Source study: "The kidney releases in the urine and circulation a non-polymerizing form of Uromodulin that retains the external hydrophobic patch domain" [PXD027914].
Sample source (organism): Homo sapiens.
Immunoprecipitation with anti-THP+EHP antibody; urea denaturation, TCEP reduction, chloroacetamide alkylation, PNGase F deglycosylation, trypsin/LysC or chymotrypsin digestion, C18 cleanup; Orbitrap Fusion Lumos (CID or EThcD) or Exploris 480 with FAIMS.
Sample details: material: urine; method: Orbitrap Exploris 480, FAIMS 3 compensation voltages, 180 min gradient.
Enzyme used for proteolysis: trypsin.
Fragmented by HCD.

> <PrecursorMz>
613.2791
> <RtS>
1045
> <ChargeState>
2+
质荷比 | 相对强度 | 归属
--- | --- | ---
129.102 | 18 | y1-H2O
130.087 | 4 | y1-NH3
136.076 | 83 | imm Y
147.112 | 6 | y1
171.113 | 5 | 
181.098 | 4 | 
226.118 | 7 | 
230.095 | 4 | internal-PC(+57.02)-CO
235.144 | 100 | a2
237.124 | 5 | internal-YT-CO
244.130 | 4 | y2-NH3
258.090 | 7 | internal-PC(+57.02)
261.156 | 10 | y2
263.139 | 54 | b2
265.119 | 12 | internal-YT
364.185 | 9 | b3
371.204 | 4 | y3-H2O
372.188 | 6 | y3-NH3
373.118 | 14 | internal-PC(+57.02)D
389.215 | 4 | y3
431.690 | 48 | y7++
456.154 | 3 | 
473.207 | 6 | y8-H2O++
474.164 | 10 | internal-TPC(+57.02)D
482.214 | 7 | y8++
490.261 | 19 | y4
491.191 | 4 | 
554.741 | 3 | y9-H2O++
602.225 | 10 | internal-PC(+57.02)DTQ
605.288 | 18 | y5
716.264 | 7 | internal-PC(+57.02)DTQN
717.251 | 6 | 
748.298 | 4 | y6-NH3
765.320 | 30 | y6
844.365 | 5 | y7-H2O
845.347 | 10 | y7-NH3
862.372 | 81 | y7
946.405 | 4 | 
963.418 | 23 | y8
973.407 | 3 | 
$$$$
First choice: VYTPC(+57.02)DTQNK (confident)
Modifications: carbamidomethylation on C5; Elemental formula: C51H80N14O19S; Monoisotopic mass: 1224.5445 Da; Explained intensity: 94%; Backbone bonds with an ion: 8 of 9; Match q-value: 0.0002; Measured neutral mass: 1224.544 Da; Stretches of unproven order: V1-Y2